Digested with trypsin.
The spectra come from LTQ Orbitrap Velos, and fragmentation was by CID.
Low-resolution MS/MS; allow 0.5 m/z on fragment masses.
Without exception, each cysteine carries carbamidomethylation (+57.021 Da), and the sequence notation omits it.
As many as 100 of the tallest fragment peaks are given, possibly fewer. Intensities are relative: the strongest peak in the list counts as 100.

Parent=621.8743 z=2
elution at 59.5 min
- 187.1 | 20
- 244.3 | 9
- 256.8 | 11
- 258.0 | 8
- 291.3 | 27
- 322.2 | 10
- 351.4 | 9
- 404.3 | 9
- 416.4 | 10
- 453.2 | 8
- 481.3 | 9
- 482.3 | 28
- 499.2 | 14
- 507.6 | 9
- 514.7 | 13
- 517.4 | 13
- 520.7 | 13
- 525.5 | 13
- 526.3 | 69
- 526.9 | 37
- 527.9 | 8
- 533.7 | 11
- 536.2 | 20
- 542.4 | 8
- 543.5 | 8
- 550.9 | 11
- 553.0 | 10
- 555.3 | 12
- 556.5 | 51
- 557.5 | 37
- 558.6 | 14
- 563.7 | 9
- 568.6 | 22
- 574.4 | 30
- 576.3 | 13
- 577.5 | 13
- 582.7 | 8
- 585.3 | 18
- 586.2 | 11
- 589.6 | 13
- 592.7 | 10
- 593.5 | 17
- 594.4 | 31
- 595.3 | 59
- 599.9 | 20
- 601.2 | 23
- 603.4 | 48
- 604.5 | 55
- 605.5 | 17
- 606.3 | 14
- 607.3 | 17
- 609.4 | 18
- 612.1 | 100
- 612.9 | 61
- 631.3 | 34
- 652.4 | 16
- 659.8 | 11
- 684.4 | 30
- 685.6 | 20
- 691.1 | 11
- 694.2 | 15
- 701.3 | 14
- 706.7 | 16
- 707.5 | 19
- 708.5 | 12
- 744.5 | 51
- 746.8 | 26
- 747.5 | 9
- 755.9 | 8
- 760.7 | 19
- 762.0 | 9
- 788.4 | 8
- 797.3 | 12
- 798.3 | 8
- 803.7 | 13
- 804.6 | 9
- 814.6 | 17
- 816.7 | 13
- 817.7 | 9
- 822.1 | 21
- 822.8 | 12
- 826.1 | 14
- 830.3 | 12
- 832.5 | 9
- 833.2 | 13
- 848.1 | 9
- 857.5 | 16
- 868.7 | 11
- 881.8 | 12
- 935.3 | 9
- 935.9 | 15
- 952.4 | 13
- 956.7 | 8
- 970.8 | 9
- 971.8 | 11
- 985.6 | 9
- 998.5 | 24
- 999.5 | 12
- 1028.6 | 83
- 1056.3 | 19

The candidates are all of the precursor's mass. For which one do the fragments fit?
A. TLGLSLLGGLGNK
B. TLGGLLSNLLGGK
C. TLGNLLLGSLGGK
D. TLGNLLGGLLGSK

Result: D, TLGNLLGGLLGSK. Matched b and y ion counts: 5 for A, 5 for B, 8 for C and 13 for D.

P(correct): 0.99
What each peak is: 187.1 a(2); 244.3 a(3); 291.3 y(3); 404.3 y(4); 481.3 b(5)-H2O; 482.3 b(5)-NH3; 499.2 b(5); 517.4 y(5); 574.4 y(6); 594.4 b(6)-H2O; 595.3 b(6)-NH3; 631.3 y(7); 652.4 b(7)-NH3; 744.5 y(8); 857.5 y(9); 971.8 y(10); 1028.6 y(11)